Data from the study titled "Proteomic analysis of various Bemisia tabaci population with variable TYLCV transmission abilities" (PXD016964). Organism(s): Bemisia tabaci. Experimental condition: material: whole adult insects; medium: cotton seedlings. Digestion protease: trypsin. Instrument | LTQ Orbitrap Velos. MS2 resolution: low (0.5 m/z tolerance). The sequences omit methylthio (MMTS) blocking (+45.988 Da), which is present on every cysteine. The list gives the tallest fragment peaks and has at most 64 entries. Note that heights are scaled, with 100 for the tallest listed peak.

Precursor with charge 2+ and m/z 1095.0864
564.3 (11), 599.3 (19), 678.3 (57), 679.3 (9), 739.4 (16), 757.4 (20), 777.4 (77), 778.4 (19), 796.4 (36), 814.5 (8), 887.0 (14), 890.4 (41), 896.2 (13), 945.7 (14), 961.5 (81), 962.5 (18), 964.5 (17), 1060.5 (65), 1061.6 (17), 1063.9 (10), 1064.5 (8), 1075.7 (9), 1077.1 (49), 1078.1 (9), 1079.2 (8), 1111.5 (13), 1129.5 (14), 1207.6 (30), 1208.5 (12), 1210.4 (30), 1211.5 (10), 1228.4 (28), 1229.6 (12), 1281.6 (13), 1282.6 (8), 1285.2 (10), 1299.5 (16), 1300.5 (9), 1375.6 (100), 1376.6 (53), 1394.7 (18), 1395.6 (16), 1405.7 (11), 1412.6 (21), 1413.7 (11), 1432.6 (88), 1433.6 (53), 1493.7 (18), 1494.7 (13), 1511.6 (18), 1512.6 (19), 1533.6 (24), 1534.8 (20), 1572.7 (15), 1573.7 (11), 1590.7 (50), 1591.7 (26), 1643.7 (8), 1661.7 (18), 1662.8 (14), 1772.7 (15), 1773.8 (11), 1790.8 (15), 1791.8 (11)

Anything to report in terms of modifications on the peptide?
No modification to report.

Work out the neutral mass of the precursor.
Evaluating 2 × (m/z − 1.00728) gives 2188.158 Da.

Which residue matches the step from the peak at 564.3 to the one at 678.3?
The interval measures 114.0 and matches asparagine (N), residue mass 114.0.

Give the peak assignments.
y4 (564.3) | b6 (599.3) | y5 (678.3) | y5 isotope (679.3) | b8-H2O (739.4) | b8 (757.4) | y6 (777.4) | y6 isotope (778.4) | b9-H2O or y15 2+ (796.4) | b9 (814.5) | y7 (890.4) | y17 2+ (896.2) | y18 2+ (945.7) | y8 (961.5) | y8 isotope (962.5) | b11-H2O (964.5) | y9 (1060.5) | y9 isotope (1061.6) | b12-H2O (1111.5) | b12 (1129.5) | y10 (1207.6) | y10 isotope (1208.5) | b13-H2O (1210.4) | b13-H2O isotope (1211.5) | b13 (1228.4) | b13 isotope (1229.6) | b14-H2O (1281.6) | b14-H2O isotope (1282.6) | b14 (1299.5) | b14 isotope (1300.5) | y12 (1375.6) | y12 isotope (1376.6) | b15-H2O (1394.7) | b15-H2O isotope (1395.6) | b15 (1412.6) | b15 isotope (1413.7) | y13 (1432.6) | y13 isotope (1433.6) | b16-H2O (1493.7) | b16-H2O isotope (1494.7) | b16 (1511.6) | b16 isotope (1512.6) | y14 (1533.6) | y14 isotope (1534.8) | y15-H2O (1572.7) | y15-H2O isotope (1573.7) | y15 (1590.7) | y15 isotope (1591.7) | y16-H2O (1643.7) | y16 (1661.7) | y16 isotope (1662.8) | b18 (1772.7) | b18 isotope (1773.8) | y17 (1790.8) | y17 isotope (1791.8)

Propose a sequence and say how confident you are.
DALVEAGTGPAFVAIVNFIER (0.99)